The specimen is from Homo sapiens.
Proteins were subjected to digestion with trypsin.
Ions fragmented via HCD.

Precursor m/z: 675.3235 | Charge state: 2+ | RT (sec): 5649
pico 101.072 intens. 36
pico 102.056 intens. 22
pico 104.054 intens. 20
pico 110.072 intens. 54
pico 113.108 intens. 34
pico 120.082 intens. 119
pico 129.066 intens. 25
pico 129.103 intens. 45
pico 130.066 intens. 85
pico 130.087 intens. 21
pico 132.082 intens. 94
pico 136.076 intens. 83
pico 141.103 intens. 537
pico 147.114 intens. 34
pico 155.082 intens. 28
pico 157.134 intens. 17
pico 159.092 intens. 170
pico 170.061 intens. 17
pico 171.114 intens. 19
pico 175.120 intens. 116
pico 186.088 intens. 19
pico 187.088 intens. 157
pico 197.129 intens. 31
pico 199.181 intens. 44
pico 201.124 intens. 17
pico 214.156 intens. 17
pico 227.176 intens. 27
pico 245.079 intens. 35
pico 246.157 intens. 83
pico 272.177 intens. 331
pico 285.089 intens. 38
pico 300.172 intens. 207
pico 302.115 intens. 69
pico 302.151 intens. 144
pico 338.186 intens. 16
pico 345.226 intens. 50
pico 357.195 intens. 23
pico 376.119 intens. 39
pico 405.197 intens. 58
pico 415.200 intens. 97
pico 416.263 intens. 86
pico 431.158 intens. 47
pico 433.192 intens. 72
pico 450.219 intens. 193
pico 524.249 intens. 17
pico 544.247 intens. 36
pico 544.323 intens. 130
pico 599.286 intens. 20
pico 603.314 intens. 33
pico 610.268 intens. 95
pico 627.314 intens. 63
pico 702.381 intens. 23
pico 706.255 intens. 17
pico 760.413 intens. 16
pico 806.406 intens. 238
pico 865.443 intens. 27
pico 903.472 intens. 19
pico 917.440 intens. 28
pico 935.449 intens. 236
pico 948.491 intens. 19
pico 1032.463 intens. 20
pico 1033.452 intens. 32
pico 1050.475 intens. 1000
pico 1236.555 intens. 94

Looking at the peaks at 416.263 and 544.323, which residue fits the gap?
The distance between the peaks is 128.060, which fits the residue mass of glutamine (Q), 128.059.

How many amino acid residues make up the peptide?
Length: 11 residues.

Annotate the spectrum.
101.072 is imm. Q, 102.056 is imm. E, 104.054 is imm. M, 159.092 is imm. W, 171.114 is internal AV, 175.120 is y1, 245.079 is internal DE, 246.157 is y2, 272.177 is a2, 300.172 is b2, 302.115 is internal WD, 338.186 is y6²⁺, 345.226 is y3, 376.119 is internal DEM, 415.200 is b3, 416.263 is y4, 431.158 is internal WDE, 544.247 is b4, 544.323 is y5, 610.268 is y10-NH3²⁺, 806.406 is y7, 917.440 is y8-H2O, 935.449 is y8, 1032.463 is y9-H2O, 1033.452 is y9-NH3, 1050.475 is y9, 1236.555 is y10

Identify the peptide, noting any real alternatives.
LWDEMMQAVAR (confidence 99%)

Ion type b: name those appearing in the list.
b2, b3 and b4.

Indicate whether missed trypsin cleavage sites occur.
Zero missed sites.

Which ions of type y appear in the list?
y1, y2, y3, y4, y5, y6, y7, y8, y9 and y10.